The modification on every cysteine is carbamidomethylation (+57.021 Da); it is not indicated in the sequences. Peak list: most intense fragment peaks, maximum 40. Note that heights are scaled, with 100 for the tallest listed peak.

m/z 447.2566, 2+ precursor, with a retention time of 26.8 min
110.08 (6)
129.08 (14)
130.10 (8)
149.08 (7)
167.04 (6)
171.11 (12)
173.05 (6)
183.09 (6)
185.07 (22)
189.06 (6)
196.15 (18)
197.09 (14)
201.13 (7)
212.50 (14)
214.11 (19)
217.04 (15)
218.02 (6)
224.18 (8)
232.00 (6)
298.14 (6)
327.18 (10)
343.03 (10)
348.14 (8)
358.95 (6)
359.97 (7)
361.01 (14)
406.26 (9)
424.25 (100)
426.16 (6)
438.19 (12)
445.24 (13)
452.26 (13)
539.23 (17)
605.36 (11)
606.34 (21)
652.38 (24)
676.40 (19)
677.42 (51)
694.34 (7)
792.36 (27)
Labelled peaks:
y1: 185.07
y4: 424.25
y5: 539.23
y6: 652.38
y1-H2O: 167.04
y4-H2O: 406.26
b2-H2O: 224.18
b4-H2O: 452.26
a2: 214.11
y3 or a3: 327.18
precursor-H2O++: 438.19
Interpretation: QILDPAAR(+10)
Posterior probability: 0.99
Alternatives: nothing close
Modifications: a heavy SILAC label on R8 | Calculated mass: 892.5006 Da | Mass error: -2.2 ppm | Bonds covered: 4 of 7 | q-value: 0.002 | Protein match: Proliferation marker protein Ki-67 (MKI67, P46013) | Location: 1074-1081 | Order not fixed by the main ion series: Q1-I2, P5-A7

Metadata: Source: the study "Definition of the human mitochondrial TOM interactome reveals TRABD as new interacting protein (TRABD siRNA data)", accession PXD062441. Species of origin: Homo sapiens. Recorded for this sample: strain: HEK293 Flp-In T-REx; material: whole cell lysate; medium: SILAC DMEM high glucose with 10% dialyzed FBS; time: 72 h after siRNA transfection; silac mix: TRABD siRNA versus non-targeting siRNA. The digestion used trypsin. Instrument: Orbitrap Ascend (fragmentation by HCD). MS2 resolution: low (0.5 m/z tolerance).